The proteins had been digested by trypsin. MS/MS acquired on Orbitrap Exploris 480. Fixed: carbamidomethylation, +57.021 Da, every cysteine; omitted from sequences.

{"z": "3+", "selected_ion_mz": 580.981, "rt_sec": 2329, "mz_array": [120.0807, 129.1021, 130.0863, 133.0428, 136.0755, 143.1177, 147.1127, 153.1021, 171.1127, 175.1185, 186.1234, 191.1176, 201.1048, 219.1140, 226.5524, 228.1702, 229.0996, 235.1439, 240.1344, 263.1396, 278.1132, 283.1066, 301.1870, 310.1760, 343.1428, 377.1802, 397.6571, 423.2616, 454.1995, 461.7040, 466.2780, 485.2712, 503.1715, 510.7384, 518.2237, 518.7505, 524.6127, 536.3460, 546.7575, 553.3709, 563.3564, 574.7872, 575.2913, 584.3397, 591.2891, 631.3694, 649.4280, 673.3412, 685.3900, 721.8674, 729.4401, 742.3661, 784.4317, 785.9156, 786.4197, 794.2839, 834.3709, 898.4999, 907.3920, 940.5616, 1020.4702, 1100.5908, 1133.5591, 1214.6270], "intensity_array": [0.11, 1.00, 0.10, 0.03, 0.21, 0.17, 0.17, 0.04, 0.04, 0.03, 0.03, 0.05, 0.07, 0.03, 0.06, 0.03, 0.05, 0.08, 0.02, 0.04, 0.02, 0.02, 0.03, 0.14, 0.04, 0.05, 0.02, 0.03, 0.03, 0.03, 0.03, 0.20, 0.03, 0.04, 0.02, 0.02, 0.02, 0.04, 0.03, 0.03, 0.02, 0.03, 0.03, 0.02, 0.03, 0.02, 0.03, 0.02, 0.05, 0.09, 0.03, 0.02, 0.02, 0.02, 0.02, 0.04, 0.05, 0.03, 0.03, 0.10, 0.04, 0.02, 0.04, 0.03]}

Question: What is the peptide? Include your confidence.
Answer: {"AVKPMNCPGHILIYK": "99%"}

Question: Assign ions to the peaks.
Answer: 147.1127 y(1) +K, 310.1760 y(2) +Y, 423.2616 y(3) +I, 536.3460 y(4) +L, 649.4280 y(5) +I, 940.5616 y(8) +PGH, 1100.5908 y(9) +C, 1214.6270 y(10) +N, 673.3412 y(11) 2+ +M, 721.8674 y(12) 2+ +P, 785.9156 y(13) 2+ +K, 171.1127 b(2) +AV, 546.7575 b(10) 2+, 129.1021 y(1)-H2O, 130.0863 y(1)-NH3, 153.1021 b(2)-H2O, 143.1177 a(2), 343.1428 int(PMN), 503.1715 int(PMNC), 133.0428 imm(C(cam)), 136.0755 imm(Y), 786.4197 y(13) 2+ 13C

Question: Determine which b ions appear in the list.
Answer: b2 and b10.